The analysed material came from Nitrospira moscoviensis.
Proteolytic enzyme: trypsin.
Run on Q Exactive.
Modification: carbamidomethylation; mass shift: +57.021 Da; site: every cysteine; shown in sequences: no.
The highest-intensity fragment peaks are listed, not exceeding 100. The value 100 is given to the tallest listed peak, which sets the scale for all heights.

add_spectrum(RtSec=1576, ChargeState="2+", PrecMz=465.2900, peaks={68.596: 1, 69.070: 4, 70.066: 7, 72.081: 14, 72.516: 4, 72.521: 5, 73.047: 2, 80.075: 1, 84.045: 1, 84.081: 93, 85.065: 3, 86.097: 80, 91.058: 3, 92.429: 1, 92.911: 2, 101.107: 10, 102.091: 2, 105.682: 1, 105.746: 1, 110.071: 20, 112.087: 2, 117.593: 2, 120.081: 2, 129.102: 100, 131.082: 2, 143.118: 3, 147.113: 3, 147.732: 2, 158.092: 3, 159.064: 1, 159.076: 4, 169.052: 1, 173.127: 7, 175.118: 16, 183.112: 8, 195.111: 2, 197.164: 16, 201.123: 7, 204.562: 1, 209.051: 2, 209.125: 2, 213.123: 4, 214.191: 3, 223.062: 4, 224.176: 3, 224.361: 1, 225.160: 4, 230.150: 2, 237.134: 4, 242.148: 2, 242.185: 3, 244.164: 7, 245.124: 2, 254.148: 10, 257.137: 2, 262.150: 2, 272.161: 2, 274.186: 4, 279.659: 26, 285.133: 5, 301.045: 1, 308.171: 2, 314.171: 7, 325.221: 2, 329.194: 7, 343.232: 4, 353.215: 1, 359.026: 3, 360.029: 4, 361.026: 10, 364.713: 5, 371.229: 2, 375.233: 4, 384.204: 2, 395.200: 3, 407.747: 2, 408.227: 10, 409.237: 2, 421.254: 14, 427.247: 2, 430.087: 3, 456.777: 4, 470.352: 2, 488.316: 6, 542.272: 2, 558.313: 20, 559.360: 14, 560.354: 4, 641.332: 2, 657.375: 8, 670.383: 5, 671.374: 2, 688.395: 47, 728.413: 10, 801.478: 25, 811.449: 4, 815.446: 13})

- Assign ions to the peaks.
  175.12 -> y1, 262.15 -> y2, 375.23 -> y3, 488.32 -> y4, 688.40 -> y6, 801.48 -> y7, 242.19 -> b2, 371.23 -> b3, 158.09 -> y1-NH3, 245.12 -> y2-NH3, 670.38 -> y6-H2O, 671.37 -> y6-NH3, 224.18 -> b2-H2O, 225.16 -> b2-NH3, 353.22 -> b3-H2O, 213.12 -> b4-NH3^2+, 101.11 -> a1, 214.19 -> a2, 343.23 -> a3, 456.78 -> precursor-NH3^2+, 314.17 -> int. IEA, 84.05 -> imm(E-H2O), 84.08 -> imm(K-NH3), 86.10 -> imm(L/I), 112.09 -> imm(R-NH3)

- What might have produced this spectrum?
    KIEALLSR (confidence 0.99)
Probable second peptide in the scan: ISAVHFVR (2+), giving 201.12 -> b2, 272.16 -> b3, 274.19 -> y2, 421.25 -> y3, 558.31 -> y4, 657.38 -> y5, 728.41 -> y6, 815.45 -> y7